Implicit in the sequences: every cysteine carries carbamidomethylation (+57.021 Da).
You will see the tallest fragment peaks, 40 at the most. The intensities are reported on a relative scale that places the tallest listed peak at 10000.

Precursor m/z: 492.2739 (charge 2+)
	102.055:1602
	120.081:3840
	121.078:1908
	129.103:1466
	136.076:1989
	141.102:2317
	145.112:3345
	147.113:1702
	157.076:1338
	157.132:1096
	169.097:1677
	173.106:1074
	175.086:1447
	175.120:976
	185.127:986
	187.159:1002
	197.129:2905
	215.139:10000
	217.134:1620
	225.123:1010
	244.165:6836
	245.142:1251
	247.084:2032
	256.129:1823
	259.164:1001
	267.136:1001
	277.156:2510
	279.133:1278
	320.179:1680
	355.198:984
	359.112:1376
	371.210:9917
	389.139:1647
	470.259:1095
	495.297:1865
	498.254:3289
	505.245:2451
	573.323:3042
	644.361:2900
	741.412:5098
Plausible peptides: {"ELPASLEPK": 0.99}
Elemental formula: C44H74N10O15
Error: -0.3 ppm
Share of listed intensity explained: 57%
Backbone bonds with an ion: 6 of 8
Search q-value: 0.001
Order not fixed by the main ion series: E1-L2, L6-E7
Fragment assignments: 102.055 = a(1), 129.103 = y(1)-H2O, 141.102 = internal-PA-CO, 147.113 = y(1), 169.097 = internal-PA, 215.139 = a(2), 225.123 = b(2)-H2O, 244.165 = y(2), 256.129 = internal-PAS, 355.198 = y(3)-H2O, 371.210 = y(7)^2, 470.259 = a(5), 498.254 = b(5), 573.323 = y(5), 644.361 = y(6), 741.412 = y(7)

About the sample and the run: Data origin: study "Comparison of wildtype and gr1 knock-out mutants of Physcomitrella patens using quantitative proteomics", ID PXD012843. Sample: Physcomitrium patens. The sample: material: protonema; treatment: low light; mixed genotypes: wild type background (plastid roGFP2 sensor line) and gr1 knockout. For digestion, trypsin was used. The peptide ions were fragmented by HCD; the mass spectrometer was Q Exactive.